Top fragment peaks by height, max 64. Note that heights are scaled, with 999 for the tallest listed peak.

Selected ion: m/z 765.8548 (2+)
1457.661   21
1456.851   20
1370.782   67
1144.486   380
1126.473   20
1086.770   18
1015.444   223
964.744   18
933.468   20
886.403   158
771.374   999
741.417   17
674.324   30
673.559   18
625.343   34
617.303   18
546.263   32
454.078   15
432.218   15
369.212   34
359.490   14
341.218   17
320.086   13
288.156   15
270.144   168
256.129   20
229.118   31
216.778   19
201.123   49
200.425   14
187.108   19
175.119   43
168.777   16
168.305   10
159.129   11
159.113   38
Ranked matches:
1. LSSVEEDPGANQER (confident)
PTMs: none
Elemental formula: C61H99N19O27
Monoisotopic mass: 1529.6958 Da
Cleavages seen: 11 of 13
Protein match: 3-hydroxy-3-methylglutaryl-coenzyme A reductase (Hmgcr, Q01237)
Residues: 382-395
Species: Mus musculus
Neutral mass: 1529.695 Da
Stretches of unproven order: L1-S2, Q12-E13
Peak labels: internal SV-CO = 159.113; y(1)+ = 175.119; internal SV = 187.108; b(2)+ = 201.123; internal VE = 229.118; b(3)-H2O+ = 270.144; b(3)+ = 288.156; b(4)-H2O+ = 369.212; y(3)+ = 432.218; y(4)+ = 546.263; y(5)+ = 617.303; y(6)+ = 674.324; y(7)+ = 771.374; y(8)+ = 886.403; y(9)+ = 1015.444; y(10)-H2O+ = 1126.473; y(10)+ = 1144.486

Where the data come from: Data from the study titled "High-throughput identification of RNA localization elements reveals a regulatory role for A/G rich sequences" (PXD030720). This sample is of Mus musculus origin. Conditions of this sample: material: RNA pull-down eluate from differentiated neuronal cell lysate; extract: desthiobiotinylated RNA affinity purification. Cleavage enzyme: trypsin. The instrument in this experiment was Q Exactive HF. Note that fragments of known charge are reported as if singly charged.